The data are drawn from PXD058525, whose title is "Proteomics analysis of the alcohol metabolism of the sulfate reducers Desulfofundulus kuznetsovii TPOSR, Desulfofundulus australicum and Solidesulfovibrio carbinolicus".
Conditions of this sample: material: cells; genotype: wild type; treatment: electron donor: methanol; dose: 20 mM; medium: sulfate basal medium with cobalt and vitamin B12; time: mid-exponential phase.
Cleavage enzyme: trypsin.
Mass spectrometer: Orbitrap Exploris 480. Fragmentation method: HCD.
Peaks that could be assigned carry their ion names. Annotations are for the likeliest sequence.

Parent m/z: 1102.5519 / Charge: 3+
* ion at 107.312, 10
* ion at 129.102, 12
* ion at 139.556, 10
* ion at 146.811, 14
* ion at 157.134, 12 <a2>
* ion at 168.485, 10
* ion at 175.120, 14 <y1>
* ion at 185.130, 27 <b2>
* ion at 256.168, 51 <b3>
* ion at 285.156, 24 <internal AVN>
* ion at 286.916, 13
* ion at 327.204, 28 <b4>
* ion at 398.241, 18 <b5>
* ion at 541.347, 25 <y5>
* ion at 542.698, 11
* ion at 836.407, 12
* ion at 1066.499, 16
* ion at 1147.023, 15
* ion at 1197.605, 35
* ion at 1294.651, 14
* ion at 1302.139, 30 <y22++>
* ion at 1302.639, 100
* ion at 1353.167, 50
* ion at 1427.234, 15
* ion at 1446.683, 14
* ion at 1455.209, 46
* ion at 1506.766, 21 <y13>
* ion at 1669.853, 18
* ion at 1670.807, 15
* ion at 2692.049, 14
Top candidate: ALAAAGFTPITYDNMVYGHDWAVNWGPLVR
Confidence in the match: 0.90
Monoisotopic mass: 3304.6128 Da
Mass error: +6.4 ppm
Matched intensity: 36%
Cleavages seen: 8 of 29
Protein match: UDP-glucose 4-epimerase (galE, A0A4P6HMU2)
Residues: 21-50